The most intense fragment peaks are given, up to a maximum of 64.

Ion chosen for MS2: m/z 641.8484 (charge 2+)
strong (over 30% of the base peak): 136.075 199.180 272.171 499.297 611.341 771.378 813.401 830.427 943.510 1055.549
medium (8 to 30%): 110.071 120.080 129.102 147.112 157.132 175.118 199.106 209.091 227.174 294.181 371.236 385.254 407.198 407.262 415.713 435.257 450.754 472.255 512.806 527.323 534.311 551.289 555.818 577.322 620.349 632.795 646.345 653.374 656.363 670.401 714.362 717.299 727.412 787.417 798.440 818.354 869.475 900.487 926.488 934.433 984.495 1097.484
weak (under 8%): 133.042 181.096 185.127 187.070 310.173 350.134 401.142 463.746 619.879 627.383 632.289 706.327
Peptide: EPIIC(+57.02)K(+43.01)NIPR [0.90]
Chemical formula: C55H95N17O16S
Calculated monoisotopic mass: 1281.6863 Da
Precursor mass error: -3.2 ppm
Explained intensity: 45%
Bonds covered: 8 of 9
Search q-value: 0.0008
Source protein: Isocitrate dehydrogenase [NADP], mitochondrial (IDH2, P48735)
Residues: 150-159
Species: Homo sapiens
Observed mass: 1281.682 Da
Order taken from the database: P2-I3
Fragment assignments:
ion	m/z
y1	175.118
y2	272.171
y3	385.254
y4	499.297
y5	670.401
y6	830.427
y6++	415.713
y7	943.510
y7++	472.255
y9++	577.322
y5-NH3	653.374
y6-NH3	813.401
y7-NH3	926.488
y7-NH3++	463.746
b2-H2O	209.091
b4-H2O	435.257
a2	199.106
II-CO internal	199.180
II internal	227.174
Imm-C(cam)	133.042

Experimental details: organism=Homo sapiens. Recorded for this sample: material: colon biopsy tissue; clinical group: severe ulcerative colitis; treatment: none (no infliximab history). Digested with trypsin. Instrument and fragmentation method: Orbitrap Exploris 480, HCD.